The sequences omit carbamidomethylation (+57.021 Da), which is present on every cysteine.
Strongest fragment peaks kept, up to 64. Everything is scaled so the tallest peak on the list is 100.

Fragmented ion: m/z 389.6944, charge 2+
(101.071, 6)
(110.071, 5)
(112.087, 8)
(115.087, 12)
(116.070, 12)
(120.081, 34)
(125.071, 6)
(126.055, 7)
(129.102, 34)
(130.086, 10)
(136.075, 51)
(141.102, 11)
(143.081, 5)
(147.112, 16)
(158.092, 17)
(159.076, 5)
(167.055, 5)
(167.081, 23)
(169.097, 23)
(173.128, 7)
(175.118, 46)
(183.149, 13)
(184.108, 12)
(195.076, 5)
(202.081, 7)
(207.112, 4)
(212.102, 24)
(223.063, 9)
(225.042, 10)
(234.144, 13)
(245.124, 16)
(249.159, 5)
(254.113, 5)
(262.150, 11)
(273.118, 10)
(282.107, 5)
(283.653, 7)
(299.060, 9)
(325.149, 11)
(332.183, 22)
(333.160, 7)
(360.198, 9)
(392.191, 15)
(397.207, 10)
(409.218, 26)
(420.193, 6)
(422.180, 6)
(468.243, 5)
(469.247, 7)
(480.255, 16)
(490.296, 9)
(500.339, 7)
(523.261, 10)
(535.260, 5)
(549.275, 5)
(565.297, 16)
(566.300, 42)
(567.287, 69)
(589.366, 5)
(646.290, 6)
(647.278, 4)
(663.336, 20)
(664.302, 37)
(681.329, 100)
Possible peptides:
* PNSAFSR (prob. 0.99)
PTMs: none; Mass error: -3.5 ppm; Matched intensity: 48%; Backbone bonds with an ion: 6 of 6; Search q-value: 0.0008; Protein match: Mucin-5B (MUC5B, Q9HC84); Position in protein: 628-634; Taxon: Homo sapiens
Identified fragments: y_1 (175.118), y_2 (262.150), y_3 (409.218), y_4 (480.255), y_5 (567.287), y_6 (681.329), b_2 (212.102), y_1-NH3 (158.092), y_2-NH3 (245.124), y_3-NH3 (392.191), y_5-H2O (549.275), y_6-NH3 (664.302), b_2-NH3 (195.076), b_3-NH3 (282.107), a_2 (184.108), internal SA (159.076), internal NS (202.081), internal NSA (273.118), Imm-R-NH3 (112.087), Imm-F (120.081)

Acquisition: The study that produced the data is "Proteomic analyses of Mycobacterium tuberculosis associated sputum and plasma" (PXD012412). The study's record names Mycobacterium tuberculosis and Homo sapiens. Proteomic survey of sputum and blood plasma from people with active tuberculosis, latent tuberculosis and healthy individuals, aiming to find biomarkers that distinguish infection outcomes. Recorded for this sample: extract: FASP tryptic digest. The digest was prepared with trypsin. Fragment spectra were generated by HCD and measured on Q Exactive.